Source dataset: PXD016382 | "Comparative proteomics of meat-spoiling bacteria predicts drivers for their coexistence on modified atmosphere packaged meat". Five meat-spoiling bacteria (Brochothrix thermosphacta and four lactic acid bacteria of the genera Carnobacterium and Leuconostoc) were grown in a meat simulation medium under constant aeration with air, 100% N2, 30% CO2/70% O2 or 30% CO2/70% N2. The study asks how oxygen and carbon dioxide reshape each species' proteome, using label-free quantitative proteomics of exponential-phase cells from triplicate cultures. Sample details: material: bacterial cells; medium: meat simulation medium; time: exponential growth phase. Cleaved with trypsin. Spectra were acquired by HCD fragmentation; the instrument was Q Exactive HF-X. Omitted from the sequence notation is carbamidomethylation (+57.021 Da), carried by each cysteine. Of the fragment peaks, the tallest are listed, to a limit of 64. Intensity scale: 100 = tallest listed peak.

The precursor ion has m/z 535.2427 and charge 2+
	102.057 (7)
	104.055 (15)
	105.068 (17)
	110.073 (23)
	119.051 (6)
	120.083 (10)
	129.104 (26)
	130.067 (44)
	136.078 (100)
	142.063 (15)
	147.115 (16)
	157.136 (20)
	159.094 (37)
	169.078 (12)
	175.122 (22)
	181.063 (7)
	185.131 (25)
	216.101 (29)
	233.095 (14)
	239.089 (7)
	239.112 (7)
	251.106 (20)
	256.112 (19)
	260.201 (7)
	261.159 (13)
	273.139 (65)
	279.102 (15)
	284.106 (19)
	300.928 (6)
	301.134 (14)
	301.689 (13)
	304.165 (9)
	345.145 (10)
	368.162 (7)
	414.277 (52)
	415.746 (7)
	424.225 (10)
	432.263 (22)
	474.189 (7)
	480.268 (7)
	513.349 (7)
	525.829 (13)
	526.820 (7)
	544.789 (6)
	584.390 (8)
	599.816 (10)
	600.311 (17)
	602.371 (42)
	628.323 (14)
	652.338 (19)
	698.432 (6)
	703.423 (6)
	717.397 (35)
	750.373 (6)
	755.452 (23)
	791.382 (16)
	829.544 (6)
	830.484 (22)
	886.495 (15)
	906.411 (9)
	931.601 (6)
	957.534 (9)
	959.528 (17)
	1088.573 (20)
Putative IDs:
#1 YDYGFYNK (very strong, 99%)
Formula: C52H64N10O15 | Monoisotopic mass: 1068.4553 Da | Mass error: +14.6 ppm | Share of listed intensity explained: 22% | Bond coverage: 6 of 7 | Protein: Z1 domain-containing protein (MX635_10170, A0AAW8RBB1) | Residues: 696-703 | Species: Carnobacterium divergens | Observed mass: 1068.471 Da
Identified fragments: 136.078 immonium Y, 129.104 y_1-H2O, 251.106 a_2, 791.382 y_6, 147.115 y_1, 279.102 b_2, 628.323 y_5, 261.159 y_2, 120.083 immonium F, 424.225 y_3, 906.411 y_7
Likely co-fragmented peptide: NWSQEEIDGIKER, charge 3, m/z 535.27; its peaks: 175.122 y_1, 301.134 b_2, 304.165 y_2, 432.263 y_3, 602.371 y_5, 717.397 y_6, 830.484 y_7, 959.528 y_8, 1088.573 y_9